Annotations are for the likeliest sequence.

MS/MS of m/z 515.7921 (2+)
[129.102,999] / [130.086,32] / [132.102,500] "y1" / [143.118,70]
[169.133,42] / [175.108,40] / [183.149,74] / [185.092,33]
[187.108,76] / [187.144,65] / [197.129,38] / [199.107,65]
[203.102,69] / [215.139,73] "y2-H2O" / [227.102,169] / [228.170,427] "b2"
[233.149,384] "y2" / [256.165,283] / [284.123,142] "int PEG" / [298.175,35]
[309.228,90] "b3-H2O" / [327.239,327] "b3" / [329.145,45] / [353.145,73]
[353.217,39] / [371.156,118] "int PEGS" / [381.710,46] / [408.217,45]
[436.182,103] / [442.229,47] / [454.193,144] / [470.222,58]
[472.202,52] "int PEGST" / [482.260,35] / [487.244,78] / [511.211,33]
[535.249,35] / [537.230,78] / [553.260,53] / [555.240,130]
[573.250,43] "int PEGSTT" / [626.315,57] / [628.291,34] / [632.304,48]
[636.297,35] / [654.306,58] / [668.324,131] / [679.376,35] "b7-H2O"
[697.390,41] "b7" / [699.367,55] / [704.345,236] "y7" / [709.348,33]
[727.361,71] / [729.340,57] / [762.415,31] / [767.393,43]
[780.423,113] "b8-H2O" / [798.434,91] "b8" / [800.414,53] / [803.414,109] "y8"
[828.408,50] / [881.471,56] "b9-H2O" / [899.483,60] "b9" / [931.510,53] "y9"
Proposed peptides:
#1 VKVPEGSTTL (99%)
Modified residues: none
Monoisotopic mass: 1029.5706 Da
Error: -0.9 ppm
Bond coverage: 6 of 9
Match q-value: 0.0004
Peptide ends: one end was not made by the enzyme
Residues whose order the peaks leave open: P4-S7

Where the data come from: Species: Marchantia polymorpha. The digest was prepared with trypsin. The fragmentation method was HCD, and the measurements were made on Orbitrap Exploris 480.